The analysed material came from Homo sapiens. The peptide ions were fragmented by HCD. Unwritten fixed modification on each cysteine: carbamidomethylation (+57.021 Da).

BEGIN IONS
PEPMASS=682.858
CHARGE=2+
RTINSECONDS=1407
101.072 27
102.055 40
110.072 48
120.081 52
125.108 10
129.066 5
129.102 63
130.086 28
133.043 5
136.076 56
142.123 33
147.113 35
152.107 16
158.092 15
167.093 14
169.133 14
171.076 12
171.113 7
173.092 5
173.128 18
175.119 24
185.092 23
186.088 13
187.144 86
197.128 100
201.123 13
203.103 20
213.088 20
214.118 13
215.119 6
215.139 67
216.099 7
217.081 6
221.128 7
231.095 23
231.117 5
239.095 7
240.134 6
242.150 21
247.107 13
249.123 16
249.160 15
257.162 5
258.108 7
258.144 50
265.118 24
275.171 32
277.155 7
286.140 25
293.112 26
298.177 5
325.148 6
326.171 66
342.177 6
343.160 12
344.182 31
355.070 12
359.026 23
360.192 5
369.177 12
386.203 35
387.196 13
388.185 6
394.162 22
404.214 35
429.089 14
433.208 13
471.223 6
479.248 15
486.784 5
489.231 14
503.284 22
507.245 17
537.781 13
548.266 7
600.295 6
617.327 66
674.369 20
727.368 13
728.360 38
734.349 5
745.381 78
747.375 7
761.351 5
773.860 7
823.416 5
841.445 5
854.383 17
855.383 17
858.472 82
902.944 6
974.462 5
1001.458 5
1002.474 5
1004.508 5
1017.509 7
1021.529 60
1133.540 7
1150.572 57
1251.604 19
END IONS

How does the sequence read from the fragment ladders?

The precursor's neutral mass is 1363.701 Da, given m/z 682.858 and charge 2+.

y ions: C-terminus first, starting mass water plus a proton (19.018):
y1 147.113: +128.095 = K
y2 275.171: +128.058 = Q
y3 404.214: +129.043 = E
y4 503.284: +99.070 = V
y5 617.327: +114.043 = N
y6 745.381: +128.054 = Q
y7 858.472: +113.091 = L/I
y8 1021.529: +163.057 = Y
y9 1150.572: +129.043 = E
From the last y ion to the intact peptide (MH+): 214.14 = a gap, perhaps L/I + T

Take a proton (1.007) as the start and read the b series from the N-terminus:
b2 215.139: +214.132 = a gap, perhaps L/I + T
b3 344.182: +129.043 = E
b4 507.245: +163.063 = Y

These singly charged ions give only part of the sequence: [214.132]EYLQNVEQK. L is written for L/I.

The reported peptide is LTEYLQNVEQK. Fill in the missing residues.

LT weighs 214.132, for the gap of 214.132.
Its calculated mass is 1363.698 Da, and the precursor gives 1363.701.

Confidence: confident
Fragment annotation: 101.07 is immonium Q, 102.06 is immonium E, 129.10 is y1-H2O, 130.09 is y1-NH3, 136.08 is immonium Y, 147.11 is y1, 187.14 is a2, 197.13 is b2-H2O, 203.10 is internal-TE-CO, 213.09 is internal-TE-H2O, 214.12 is internal-NV, 215.14 is b2, 231.10 is internal-TE, 242.15 is internal-LQ, 249.16 is internal-YL-CO, 257.16 is y2-H2O, 258.11 is internal-EQ, 258.14 is y2-NH3, 265.12 is internal-EY-CO, 275.17 is y2, 277.16 is internal-YL, 293.11 is internal-EY, 325.15 is internal-NVE-H2O, 326.17 is b3-H2O, 342.18 is internal-QNV, 343.16 is internal-NVE, 344.18 is b3, 386.20 is y3-H2O, 394.16 is internal-TEY, 404.21 is y3, 471.22 is internal-QNVE, 479.25 is a4, 489.23 is b4-H2O, 503.28 is y4, 507.25 is b4, 600.30 is y5-NH3, 617.33 is y5, 727.37 is y6-H2O, 728.36 is y6-NH3, 745.38 is y6, 841.45 is y7-NH3, 858.47 is y7, 1004.51 is y8-NH3, 1021.53 is y8, 1133.54 is y9-NH3, 1150.57 is y9